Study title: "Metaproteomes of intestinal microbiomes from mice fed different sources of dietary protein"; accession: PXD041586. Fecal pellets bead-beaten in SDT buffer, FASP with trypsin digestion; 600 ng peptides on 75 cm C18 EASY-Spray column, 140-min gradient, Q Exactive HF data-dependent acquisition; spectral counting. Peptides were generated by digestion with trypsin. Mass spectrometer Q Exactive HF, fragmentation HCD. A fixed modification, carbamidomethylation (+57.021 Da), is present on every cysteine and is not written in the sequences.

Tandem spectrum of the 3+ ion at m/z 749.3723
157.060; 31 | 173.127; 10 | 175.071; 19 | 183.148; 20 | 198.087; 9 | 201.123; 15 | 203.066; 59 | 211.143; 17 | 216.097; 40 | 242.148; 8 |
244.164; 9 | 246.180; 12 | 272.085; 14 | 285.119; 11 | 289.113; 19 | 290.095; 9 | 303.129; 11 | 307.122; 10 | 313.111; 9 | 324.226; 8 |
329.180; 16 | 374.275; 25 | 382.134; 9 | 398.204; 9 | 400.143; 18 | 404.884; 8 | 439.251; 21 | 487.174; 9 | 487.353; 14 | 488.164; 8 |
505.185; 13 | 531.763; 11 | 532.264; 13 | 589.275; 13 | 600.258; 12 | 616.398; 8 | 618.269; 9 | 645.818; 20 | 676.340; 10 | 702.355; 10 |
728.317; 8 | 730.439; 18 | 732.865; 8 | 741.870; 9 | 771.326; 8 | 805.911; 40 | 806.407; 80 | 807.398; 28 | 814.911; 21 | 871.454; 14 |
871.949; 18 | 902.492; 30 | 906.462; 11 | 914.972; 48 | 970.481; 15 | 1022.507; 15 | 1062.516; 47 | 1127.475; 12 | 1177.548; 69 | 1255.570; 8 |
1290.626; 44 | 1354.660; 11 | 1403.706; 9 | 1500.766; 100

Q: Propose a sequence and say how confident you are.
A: SDSQSLQPLLDCGDNEIKVK, probability 99%

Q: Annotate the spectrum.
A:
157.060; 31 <unassigned> | 173.127; 10 <SL-CO internal> | 175.071; 19 <a2> | 183.148; 20 <PL-CO internal> | 198.087; 9 <SQ-H2O internal> | 201.123; 15 <SL internal> | 203.066; 59 <b2> | 211.143; 17 <PL internal> | 216.097; 40 <SQ internal> | 242.148; 8 <LQ internal> |
244.164; 9 <unassigned> | 246.180; 12 <y2> | 272.085; 14 <b3-H2O> | 285.119; 11 <SQS-H2O internal> | 289.113; 19 <unassigned> | 290.095; 9 <b3> | 303.129; 11 <SQS internal> | 307.122; 10 <unassigned> | 313.111; 9 <unassigned> | 324.226; 8 <PLL internal> |
329.180; 16 <QSL internal> | 374.275; 25 <y3> | 382.134; 9 <unassigned> | 398.204; 9 <unassigned> | 400.143; 18 <b4-H2O> | 404.884; 8 <unassigned> | 439.251; 21 <PLLD internal> | 487.174; 9 <b5-H2O> | 487.353; 14 <y4> | 488.164; 8 <b5-NH3> |
505.185; 13 <b5> | 531.763; 11 <y9++> | 532.264; 13 <y9++ 13C> | 589.275; 13 <y10++> | 600.258; 12 <b6-H2O> | 616.398; 8 <y5> | 618.269; 9 <b6> | 645.818; 20 <y11++> | 676.340; 10 <unassigned> | 702.355; 10 <y12++> |
728.317; 8 <b7-H2O> | 730.439; 18 <y6> | 732.865; 8 <unassigned> | 741.870; 9 <y13-H2O++> | 771.326; 8 <unassigned> | 805.911; 40 <y14-H2O++> | 806.407; 80 <y14-NH3++> | 807.398; 28 <unassigned> | 814.911; 21 <y14++> | 871.454; 14 <y15++> |
871.949; 18 <y15++ 13C> | 902.492; 30 <y8> | 906.462; 11 <y16-NH3++> | 914.972; 48 <y16++> | 970.481; 15 <y17-NH3++> | 1022.507; 15 <y18++> | 1062.516; 47 <y9> | 1127.475; 12 <unassigned> | 1177.548; 69 <y10> | 1255.570; 8 <unassigned> |
1290.626; 44 <y11> | 1354.660; 11 <unassigned> | 1403.706; 9 <y12> | 1500.766; 100 <y13>

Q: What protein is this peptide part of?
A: Pancreatic secretory granule membrane major glycoprotein GP2 (Gp2, Q9D733, Mus musculus), residues 212 to 231.